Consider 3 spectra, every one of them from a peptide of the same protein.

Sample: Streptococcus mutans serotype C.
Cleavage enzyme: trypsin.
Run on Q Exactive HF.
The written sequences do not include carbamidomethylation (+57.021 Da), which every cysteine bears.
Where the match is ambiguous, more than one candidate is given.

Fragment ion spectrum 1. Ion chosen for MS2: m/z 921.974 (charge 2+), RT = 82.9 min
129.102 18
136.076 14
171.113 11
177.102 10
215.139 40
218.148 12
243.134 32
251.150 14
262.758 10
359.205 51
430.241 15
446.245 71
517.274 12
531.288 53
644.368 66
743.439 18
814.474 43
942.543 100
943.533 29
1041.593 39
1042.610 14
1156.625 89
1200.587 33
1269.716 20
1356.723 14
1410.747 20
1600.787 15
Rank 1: LEEDSLDVQAVITAPSR (almost certain, 99%)
Interpreted peaks: 171.113 [internal AV], 215.139 [a2], 243.134 [b2], 359.205 [y3], 430.241 [y4], 531.288 [y5], 644.368 [y6], 743.439 [y7], 814.474 [y8], 942.543 [y9], 1041.593 [y10], 1156.625 [y11], 1269.716 [y12], 1356.723 [y13], 1600.787 [y15]

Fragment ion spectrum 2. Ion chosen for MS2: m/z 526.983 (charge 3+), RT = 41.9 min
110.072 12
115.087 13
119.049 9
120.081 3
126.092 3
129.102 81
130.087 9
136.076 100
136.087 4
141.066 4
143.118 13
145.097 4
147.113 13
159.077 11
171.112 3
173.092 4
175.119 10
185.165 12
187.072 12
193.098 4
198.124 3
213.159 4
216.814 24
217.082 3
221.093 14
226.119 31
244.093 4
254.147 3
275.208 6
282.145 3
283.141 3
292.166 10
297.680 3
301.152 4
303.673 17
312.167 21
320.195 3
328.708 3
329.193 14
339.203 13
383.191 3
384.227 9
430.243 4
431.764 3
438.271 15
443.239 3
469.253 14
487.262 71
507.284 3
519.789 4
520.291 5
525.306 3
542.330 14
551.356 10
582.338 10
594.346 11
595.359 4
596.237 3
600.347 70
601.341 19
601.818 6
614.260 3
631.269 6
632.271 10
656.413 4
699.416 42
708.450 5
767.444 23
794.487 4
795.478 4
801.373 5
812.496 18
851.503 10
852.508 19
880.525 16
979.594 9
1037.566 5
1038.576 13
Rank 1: LKATQPQIVIGTPGR (almost certain, 98%)
Interpreted peaks: 175.119 [y1], 283.141 [internal ATQ-H2O], 292.166 [y6-NH3^2], 301.152 [internal ATQ], 312.167 [y3-NH3], 320.195 [b6^2], 329.193 [y3], 339.203 [internal PQI], 384.227 [b7^2], 430.243 [y4], 431.764 [b8-H2O^2], 469.253 [y5-H2O], 487.262 [y5], 525.306 [b5-NH3], 542.330 [b5], 582.338 [y6-H2O], 600.347 [y6], 699.416 [y7], 767.444 [b7], 794.487 [y8-H2O], 795.478 [y8-NH3], 812.496 [y8], 880.525 [b8], 979.594 [b9]
Probably mixed in: NKSEDGLGVYGEGSGVIYKK, charge 4, m/z 525.77; its peaks: 147.113 [y1], 275.208 [y2], 438.271 [y3], 551.356 [y4], 631.269 [b6], 801.373 [b8], 851.503 [y8], 1037.566 [y10]

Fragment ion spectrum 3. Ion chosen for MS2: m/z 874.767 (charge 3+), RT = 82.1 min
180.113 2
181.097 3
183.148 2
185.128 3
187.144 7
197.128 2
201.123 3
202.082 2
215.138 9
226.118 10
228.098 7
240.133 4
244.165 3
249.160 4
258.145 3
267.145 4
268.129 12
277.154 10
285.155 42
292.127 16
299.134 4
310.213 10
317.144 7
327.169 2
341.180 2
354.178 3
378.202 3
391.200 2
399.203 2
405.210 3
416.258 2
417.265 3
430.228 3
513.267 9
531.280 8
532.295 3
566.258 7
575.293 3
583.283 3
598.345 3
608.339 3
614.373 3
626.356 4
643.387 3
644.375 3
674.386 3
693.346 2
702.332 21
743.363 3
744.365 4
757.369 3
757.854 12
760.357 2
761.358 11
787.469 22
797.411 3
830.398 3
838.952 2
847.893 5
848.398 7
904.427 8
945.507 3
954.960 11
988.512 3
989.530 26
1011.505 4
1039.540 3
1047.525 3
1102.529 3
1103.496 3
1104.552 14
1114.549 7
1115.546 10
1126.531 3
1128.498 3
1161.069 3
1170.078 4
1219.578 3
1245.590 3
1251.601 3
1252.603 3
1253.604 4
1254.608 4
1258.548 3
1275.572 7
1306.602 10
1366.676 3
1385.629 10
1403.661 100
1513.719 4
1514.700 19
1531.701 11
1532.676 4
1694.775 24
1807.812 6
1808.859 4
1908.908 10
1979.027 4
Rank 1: NGLSGTAITLYQPSDDSDIRELEK (almost certain, 99%)
Interpreted peaks: 185.128 [internal AI], 187.144 [internal IT-CO], 197.128 [internal IT-H2O], 201.123 [internal LS], 215.138 [internal IT], 226.118 [internal QP], 249.160 [internal LY-CO], 258.145 [y2-H2O], 267.145 [b3-H2O], 268.129 [b3-NH3], 277.154 [internal LY], 285.155 [b3], 292.127 [internal YQ], 317.144 [internal SGTA], 354.178 [b4-H2O], 378.202 [internal TLY], 405.210 [internal LYQ], 583.283 [b7-H2O], 674.386 [y5], 702.332 [y12^2], 757.369 [y13-H2O^2], 757.854 [y13-NH3^2], 787.469 [y6], 797.411 [b9-H2O], 847.893 [y14^2], 848.398 [y14^2 M+1], 904.427 [y15^2], 954.960 [y16^2], 989.530 [y8], 1011.505 [y17^2], 1104.552 [y9], 1161.069 [y21-NH3^2], 1219.578 [y10], 1254.608 [y23^2], 1306.602 [y11], 1385.629 [y12-H2O], 1403.661 [y12], 1513.719 [y13-H2O], 1514.700 [y13-NH3], 1531.701 [y13], 1694.775 [y14], 1908.908 [y16]

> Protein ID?
DEAD-box ATP-dependent RNA helicase CshB (cshB, A0AAX1JZX5).

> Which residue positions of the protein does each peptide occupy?
LEEDSLDVQAVITAPSR (63-79), LKATQPQIVIGTPGR (118-132), NGLSGTAITLYQPSDDSDIRELEK (336-359).

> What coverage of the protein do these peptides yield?
The peptides include 56 of the 447 residues of the protein (13%).